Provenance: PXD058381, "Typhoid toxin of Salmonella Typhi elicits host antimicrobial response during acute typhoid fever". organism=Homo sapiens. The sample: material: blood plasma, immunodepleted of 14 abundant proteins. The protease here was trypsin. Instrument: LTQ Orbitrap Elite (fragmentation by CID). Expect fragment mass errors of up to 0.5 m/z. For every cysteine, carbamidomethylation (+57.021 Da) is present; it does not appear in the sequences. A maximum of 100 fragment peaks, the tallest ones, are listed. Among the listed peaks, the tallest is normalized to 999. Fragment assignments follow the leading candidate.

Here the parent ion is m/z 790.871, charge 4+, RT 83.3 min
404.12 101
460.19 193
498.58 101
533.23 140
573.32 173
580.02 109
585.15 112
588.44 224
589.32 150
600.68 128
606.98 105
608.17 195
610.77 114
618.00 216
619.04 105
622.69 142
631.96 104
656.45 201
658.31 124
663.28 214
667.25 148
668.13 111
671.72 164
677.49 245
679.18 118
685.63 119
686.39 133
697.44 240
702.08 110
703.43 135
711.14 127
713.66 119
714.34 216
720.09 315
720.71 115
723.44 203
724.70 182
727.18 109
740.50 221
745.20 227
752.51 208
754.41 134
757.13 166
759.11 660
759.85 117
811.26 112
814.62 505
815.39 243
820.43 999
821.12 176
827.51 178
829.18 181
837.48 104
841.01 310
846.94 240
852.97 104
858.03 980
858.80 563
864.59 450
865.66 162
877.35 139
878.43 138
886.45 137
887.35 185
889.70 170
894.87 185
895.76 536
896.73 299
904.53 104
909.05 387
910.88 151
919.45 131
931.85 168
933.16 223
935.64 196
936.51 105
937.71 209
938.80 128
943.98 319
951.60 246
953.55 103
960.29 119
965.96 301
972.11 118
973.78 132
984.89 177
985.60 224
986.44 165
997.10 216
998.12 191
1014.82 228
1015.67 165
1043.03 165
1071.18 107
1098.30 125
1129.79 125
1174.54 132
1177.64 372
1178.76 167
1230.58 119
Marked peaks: 656.45: y5, 703.43: b6, 720.09: y18³⁺, 820.43: y21³⁺, 841.01: y14²⁺, 858.03: b15²⁺ or y22³⁺, 886.45: y7, 895.76: y23³⁺, 943.98: b17²⁺, 965.96: y16²⁺, 1230.58: b11
What it could be: {"QGYQLIEGNQVLHSFTAVCQ(+0.98)DDGTWHR": "likely, 75%", "QGYQLIEGNQVLHSFTAVCQDDGTWHR isolated at M+1": "long shot, 5%"}
Precursor neutral mass: 3159.455 Da